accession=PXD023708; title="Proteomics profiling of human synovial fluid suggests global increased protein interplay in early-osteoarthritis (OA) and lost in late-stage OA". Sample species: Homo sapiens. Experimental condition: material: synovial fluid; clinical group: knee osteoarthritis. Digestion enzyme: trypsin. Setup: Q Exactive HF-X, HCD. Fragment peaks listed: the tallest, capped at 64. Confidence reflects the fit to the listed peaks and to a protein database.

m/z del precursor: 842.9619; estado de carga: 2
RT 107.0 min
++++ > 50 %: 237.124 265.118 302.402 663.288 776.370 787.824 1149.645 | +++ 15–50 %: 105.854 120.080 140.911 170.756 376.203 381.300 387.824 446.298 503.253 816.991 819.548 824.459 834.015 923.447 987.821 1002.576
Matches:
1. TYTGIFTDQVLSVLK: fairly confident
Mods: none; Molecular formula: C78H125N17O24; Calculated mass: 1683.9083 Da; Intensity explained: 36%; Bond coverage: 4 of 14; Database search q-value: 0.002; Source protein: Apolipoprotein C-II (APOC2, P02655); Taxon: Homo sapiens; Specificity: one end was not made by the enzyme
Annotation:
120.08	immonium F
237.12	a2
265.12	b2
446.30	y4
1002.58	y9
1149.65	y10